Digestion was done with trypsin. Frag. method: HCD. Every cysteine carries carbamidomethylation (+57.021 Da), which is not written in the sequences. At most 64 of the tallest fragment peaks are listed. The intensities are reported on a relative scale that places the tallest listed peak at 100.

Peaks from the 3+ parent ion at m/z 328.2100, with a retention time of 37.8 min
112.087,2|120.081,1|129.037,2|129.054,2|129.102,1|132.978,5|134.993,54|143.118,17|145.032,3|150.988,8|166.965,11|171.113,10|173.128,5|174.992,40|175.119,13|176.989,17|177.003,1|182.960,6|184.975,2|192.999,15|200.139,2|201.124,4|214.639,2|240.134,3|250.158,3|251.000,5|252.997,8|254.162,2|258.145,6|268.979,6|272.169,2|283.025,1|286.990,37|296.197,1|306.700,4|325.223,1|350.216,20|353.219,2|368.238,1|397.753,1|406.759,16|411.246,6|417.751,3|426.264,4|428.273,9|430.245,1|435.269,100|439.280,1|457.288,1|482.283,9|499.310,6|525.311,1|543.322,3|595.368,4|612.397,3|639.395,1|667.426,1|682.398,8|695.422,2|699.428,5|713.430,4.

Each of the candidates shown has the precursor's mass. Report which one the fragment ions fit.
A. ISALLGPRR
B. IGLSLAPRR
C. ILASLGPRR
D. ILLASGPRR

Option B. How many b and y ions does each candidate match? 5 for A, 12 for B, 4 for C and 4 for D.

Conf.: 0.99
Explained peaks: 175.119 = y1, 428.273 = y3, 214.639 = y3^2, 499.310 = y4, 250.158 = y4^2, 612.397 = y5, 306.700 = y5^2, 699.428 = y6, 350.216 = y6^2, 406.759 = y7^2, 435.269 = y8^2, 171.113 = b2, 411.246 = y3-NH3, 482.283 = y4-NH3, 595.368 = y5-NH3, 682.398 = y6-NH3, 397.753 = y7-H2O^2, 426.264 = y8-H2O^2, 353.219 = b4-H2O, 143.118 = a2, 173.128 = LS-CO internal, 201.124 = LS internal, 240.134 = GLS-H2O internal, 254.162 = PR internal, 258.145 = GLS internal, 112.087 = immonium R-NH3